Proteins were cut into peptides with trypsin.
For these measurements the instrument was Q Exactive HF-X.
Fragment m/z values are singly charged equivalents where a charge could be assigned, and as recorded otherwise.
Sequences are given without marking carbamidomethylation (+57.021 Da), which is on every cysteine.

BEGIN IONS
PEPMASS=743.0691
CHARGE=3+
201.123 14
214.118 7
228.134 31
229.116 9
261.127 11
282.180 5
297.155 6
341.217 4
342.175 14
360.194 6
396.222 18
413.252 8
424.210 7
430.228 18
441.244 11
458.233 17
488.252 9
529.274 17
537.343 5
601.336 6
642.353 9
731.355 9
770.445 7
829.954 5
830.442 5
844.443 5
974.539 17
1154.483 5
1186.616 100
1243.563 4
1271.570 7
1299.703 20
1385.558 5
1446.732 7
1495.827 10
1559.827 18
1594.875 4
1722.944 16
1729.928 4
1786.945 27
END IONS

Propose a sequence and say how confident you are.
{"GGLNVGAVLM[Oxidation]LPDGFKIAPADR": 0.99}

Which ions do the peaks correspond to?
{"y11": 1186.62, "b3": 228.13, "y17": 1786.95, "y12": 1299.70, "y14": 1559.83, "y9": 974.54, "y4": 458.23, "y5": 529.27, "y17-CH4SO": 1722.94, "b4": 342.18, "b5": 441.24, "internal LM[Oxidation]": 261.13, "y14-CH4SO": 1495.83, "y6": 642.35, "a5": 413.25, "internal NV": 214.12, "y13": 1446.73, "y7": 770.45, "internal VLM[Oxidation]": 360.19, "y15 2+": 829.95, "internal IAP": 282.18, "internal GAVL": 341.22, "y16": 1729.93}

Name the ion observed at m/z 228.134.
m/z 228.134 corresponds to b3, i.e. the first 3 residues (GGL), charge 1+.

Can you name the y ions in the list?
y4, y5, y6, y7, y9, y11, y12, y13, y14, y15, y16 and y17.